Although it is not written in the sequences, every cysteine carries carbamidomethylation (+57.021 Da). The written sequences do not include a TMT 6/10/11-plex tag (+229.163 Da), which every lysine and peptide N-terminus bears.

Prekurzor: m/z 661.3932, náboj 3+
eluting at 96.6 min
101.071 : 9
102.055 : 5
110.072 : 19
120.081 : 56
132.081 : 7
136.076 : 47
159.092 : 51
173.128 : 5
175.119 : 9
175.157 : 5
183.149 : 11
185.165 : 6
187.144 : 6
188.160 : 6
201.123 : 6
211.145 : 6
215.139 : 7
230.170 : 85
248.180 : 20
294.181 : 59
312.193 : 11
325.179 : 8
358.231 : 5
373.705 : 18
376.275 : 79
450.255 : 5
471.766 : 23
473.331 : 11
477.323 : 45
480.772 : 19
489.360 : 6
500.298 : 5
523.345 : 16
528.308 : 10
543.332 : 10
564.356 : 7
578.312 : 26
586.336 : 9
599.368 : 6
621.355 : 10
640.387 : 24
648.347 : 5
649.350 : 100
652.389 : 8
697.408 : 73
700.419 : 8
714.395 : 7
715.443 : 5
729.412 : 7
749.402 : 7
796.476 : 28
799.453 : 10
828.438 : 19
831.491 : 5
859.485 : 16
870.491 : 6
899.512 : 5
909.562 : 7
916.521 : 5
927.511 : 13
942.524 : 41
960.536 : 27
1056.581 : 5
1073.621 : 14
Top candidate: YGQAPLTLLVGYTK
Estimated probability: 0.99
Next best: none found
Modified residues: only the fixed ones
Calculated mass: 1981.1654 Da
Precursor mass error: -3.8 ppm
Intensity explained: 62%
Cleavages seen: 11 of 13
Neutral mass: 1981.158 Da
Termini: one end was not made by the enzyme
Order not fixed by the main ion series: Y1-G2, P5-L6
Ion assignments:
immonium Q	101.07
immonium Y	136.08
internal PL-CO	183.15
internal LT-CO	187.14
internal PL	211.15
internal LT	215.14
whole tag	230.17
internal PLT-H2O	294.18
internal PLT	312.19
y1	376.28
b2	450.26
y2	477.32
b3	578.31
a4	621.36
y3	640.39
b4	649.35
y4	697.41
y5	796.48
a6	831.49
b6	859.49
y6	909.56
b7-H2O	942.52
b7	960.54
b8	1073.62

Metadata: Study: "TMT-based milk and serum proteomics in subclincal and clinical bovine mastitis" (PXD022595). The sample was sourced from Bos taurus. Recorded for this sample: material: serum. Protein digestion was performed with trypsin. Instrument = Q Exactive.